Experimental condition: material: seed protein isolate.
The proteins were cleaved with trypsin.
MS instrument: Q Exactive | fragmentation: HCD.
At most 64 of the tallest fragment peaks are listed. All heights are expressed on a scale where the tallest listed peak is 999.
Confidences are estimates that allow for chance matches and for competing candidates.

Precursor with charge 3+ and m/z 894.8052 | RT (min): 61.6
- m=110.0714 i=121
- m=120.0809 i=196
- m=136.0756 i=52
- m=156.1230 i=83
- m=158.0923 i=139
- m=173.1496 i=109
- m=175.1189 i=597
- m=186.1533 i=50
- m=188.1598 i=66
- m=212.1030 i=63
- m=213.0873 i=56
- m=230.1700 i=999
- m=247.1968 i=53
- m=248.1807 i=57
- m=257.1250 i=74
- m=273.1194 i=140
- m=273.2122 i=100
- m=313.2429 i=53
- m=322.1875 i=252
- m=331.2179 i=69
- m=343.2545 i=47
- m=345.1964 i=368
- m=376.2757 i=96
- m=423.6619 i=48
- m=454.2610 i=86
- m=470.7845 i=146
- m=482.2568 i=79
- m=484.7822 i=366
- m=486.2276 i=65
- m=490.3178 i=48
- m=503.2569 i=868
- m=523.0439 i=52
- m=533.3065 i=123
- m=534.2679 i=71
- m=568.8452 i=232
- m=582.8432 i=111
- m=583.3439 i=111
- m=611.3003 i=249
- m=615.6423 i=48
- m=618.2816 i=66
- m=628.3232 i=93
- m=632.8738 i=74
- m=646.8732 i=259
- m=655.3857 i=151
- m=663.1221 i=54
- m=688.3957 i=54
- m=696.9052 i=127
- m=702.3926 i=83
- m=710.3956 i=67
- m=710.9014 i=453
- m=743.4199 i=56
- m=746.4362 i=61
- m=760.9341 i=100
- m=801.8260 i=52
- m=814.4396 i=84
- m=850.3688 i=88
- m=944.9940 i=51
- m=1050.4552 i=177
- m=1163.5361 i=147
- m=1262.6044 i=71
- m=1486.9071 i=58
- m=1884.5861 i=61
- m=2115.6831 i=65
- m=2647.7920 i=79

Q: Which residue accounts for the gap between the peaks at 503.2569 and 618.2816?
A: Taking the difference yields 115.0247, in agreement with asparagine (N) with deamidation, residue mass 115.0269.

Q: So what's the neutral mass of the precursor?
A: 2681.394 Da; that is (m/z − 1.00728) times 3.

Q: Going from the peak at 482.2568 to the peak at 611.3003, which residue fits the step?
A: A difference of 129.0435 is observed; it matches glutamate (E), residue mass 129.0426.

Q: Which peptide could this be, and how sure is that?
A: [TMT6plex]-DHEK[TMT6plex]PVQQVIAEMTN[Deamidated]GGVDR, high, 99%

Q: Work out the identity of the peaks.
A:
y1	175.1189
y5	503.2569
y6	618.2816
y8	850.3688
y10	1050.4552
y11	1163.5361
y12	1262.6044
b1	345.1964
b2	482.2568
b3	611.3003
b4^2	484.7822
b5^2	533.3065
b6^2	582.8432
b7^2	646.8732
b8^2	710.9014
y1-17	158.0923
y2-17	273.1194
y5-17	486.2276
b8-17^2	702.3926
a2	454.2610
QQ internal	257.1250
imm. H	110.0714
whole tag	230.1700
b6^2 isotope	583.3439

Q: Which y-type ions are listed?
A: y1, y5, y6, y8, y10, y11 and y12.

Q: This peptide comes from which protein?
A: Alcohol dehydrogenase 1 (KIW84_052486, A0A9D5AHH6, Pisum sativum), residues 250 to 269.

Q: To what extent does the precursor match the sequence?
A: A theoretical m/z of 894.8022 puts the error at +3.3 ppm.